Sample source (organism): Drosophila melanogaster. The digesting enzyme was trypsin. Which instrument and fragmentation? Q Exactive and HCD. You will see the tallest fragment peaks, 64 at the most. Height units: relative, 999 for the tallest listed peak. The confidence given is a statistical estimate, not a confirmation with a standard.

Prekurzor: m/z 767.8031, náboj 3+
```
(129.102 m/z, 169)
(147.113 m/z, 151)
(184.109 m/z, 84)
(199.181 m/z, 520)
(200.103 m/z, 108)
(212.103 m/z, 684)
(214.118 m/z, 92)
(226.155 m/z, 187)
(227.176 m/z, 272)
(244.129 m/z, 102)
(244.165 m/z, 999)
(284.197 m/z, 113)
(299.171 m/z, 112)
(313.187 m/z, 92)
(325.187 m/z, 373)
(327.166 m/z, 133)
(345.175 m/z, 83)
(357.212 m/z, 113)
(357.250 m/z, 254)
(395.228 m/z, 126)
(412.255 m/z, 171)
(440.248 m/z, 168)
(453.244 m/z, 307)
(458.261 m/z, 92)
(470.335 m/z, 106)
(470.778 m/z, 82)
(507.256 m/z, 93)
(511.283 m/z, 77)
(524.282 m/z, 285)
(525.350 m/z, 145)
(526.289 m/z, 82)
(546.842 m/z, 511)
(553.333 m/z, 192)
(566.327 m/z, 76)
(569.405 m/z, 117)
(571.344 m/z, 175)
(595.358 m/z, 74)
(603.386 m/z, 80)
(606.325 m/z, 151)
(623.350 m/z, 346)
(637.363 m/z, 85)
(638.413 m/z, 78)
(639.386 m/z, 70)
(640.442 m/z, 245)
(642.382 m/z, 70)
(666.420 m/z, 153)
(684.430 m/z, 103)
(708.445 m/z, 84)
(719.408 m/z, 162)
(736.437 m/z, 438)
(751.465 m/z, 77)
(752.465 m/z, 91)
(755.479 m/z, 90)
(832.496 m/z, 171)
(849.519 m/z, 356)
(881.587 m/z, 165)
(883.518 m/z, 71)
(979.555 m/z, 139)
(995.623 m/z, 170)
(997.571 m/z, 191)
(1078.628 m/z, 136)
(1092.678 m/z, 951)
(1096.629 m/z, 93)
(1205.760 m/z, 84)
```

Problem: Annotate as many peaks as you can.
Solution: {"y1 +K": 147.113, "y2 +P": 244.165, "y3 +L": 357.250, "y4 +L": 470.335, "y5 +V": 569.405, "y6 +A": 640.442, "y8 +IQ": 881.587, "y9 +N": 995.623, "y10 +P": 1092.678, "y10^2+": 546.842, "y11 +L": 1205.760, "y11^2+": 603.386, "b2 +LL": 227.176, "b6": 571.344, "b7 +I": 684.430, "b8 +A": 755.479, "b9 +Q": 883.518, "b11 +GG": 997.571, "b12 +V": 1096.629, "y1-H2O": 129.102, "y2-H2O": 226.155, "y7-NH3": 751.465, "b6-H2O": 553.333, "b7-H2O": 666.420, "b11-H2O": 979.555, "b12-H2O": 1078.628, "a2": 199.181, "int PN-CO": 184.109, "int AQ": 200.103, "int PN": 212.103, "int GGV": 214.118, "int SGV": 244.129, "int AVL": 284.197, "int QAV": 299.171, "int IAQ": 313.187, "int LPN": 325.187, "int SGVT": 345.175, "int LSGV": 357.212, "int IQAV": 412.255, "int PNIQ": 453.244, "int PNIQA": 524.282, "int PNIQAV": 623.350}

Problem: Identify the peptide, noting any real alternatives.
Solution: {"LLSGVTIAQGGVLPNIQAVLLPK": "99%"}

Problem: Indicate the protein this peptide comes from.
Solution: Histone H2A (His2A, P84051), residues 96 to 118; number of other genes with the same peptide: 1.